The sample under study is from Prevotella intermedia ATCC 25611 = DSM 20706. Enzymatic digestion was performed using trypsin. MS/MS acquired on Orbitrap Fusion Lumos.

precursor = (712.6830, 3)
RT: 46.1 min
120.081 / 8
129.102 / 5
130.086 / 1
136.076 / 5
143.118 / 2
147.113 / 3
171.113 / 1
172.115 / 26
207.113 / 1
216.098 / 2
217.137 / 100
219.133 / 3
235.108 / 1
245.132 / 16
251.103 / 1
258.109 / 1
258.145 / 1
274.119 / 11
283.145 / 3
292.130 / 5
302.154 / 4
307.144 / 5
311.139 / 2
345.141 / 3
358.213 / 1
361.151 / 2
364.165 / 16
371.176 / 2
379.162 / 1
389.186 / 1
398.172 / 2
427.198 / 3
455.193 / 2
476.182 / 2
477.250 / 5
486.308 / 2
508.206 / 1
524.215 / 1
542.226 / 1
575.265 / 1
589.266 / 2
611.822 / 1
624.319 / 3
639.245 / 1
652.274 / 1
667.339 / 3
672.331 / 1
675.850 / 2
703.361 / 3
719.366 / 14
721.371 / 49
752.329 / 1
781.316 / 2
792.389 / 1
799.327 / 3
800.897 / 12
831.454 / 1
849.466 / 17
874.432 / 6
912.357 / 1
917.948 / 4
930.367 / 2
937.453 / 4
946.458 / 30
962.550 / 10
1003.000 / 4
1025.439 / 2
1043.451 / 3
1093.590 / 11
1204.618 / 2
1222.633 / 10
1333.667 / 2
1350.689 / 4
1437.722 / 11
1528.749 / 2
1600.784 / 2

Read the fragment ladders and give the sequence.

A precursor at m/z 712.6830 with charge 3+ means a neutral mass of 2135.027 Da.

y series from the C-terminal end, starting value H2O + H+ (19.018):
y1 147.113: +128.095 = K
y2 307.144: +160.031 = C(+57.02)
y3 364.165: +57.021 = G
y4 477.250: +113.085 = L/I
y5 624.319: +147.069 = F
y6 721.371: +97.052 = P
y7 849.466: +128.095 = K
y8 962.550: +113.084 = L/I
y9 1093.590: +131.040 = M
y10 1222.633: +129.043 = E
y11 1350.689: +128.056 = Q
y12 1437.722: +87.033 = S
y13 1600.784: +163.062 = Y
Beyond the last y ion, up to the whole peptide (MH+): 535.25 = a gap, left open

b ions in order from the N-terminus, measured from a proton (1.007):
b2 245.132: +244.125 = possibly F + P, or L/I + M (order not shown)
b3 302.154: +57.022 = G
b4 389.186: +87.032 = S
b(n) 1043.451: +654.265 = a gap, left open

The complement of y 1600.784 lies 147.07 from b 389.186: F

Combined: {244.125}GSFYSQEMLKPFLGC[+57.0215]K. These steps give only the mass of each gap. Read L as L or I.

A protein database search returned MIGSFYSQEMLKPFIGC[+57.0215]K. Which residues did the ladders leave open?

244.125 Da is MI, whose residues add up to 244.125.
The whole peptide comes to 2135.025 Da, against 2135.027 measured.

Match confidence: secure, 99%
Ion assignments: 147.11 [y1] | 307.14 [y2] | 364.17 [y3] | 477.25 [y4] | 624.32 [y5] | 721.37 [y6] | 849.47 [y7] | 962.55 [y8] | 1093.59 [y9] | 1222.63 [y10] | 611.82 [y10²⁺] | 1350.69 [y11] | 675.85 [y11²⁺] | 1437.72 [y12] | 719.37 [y12²⁺] | 1600.78 [y13] | 800.90 [y13²⁺] | 874.43 [y14²⁺] | 917.95 [y15²⁺] | 946.46 [y16²⁺] | 1003.00 [y17²⁺] | 245.13 [b2] | 302.15 [b3] | 389.19 [b4] | 1043.45 [b9] | 129.10 [y1-H2O] | 130.09 [y1-NH3] | 1204.62 [y10-H2O] | 1333.67 [y11-NH3] | 667.34 [y11-NH3²⁺] | 792.39 [y13-NH3²⁺] | 937.45 [y16-H2O²⁺] | 371.18 [b4-H2O] | 1025.44 [b9-H2O] | 217.14 [a2] | 143.12 [IG-CO internal] | 171.11 [IG internal] | 207.11 [SF-CO internal] | 216.10 [SQ internal] | 235.11 [SF internal] | 251.10 [YS internal] | 258.11 [QE internal] | 258.15 [IGS internal] | 274.12 [GSF-H2O internal] | 283.15 [FY-CO internal] | 292.13 [GSF internal] | 311.14 [FY internal] | 345.14 [SQE internal] | 358.21 [PFI internal] | 361.15 [YSQ-H2O internal] | 379.16 [YSQ internal] | 398.17 [SFY internal] | 455.19 [GSFY internal] | 476.18 [SQEM internal] | 486.31 [LKPF internal] | 508.21 [YSQE internal] | 575.27 [PFIGC[+57.0215] internal] | 120.08 [immonium F] | 136.08 [immonium Y]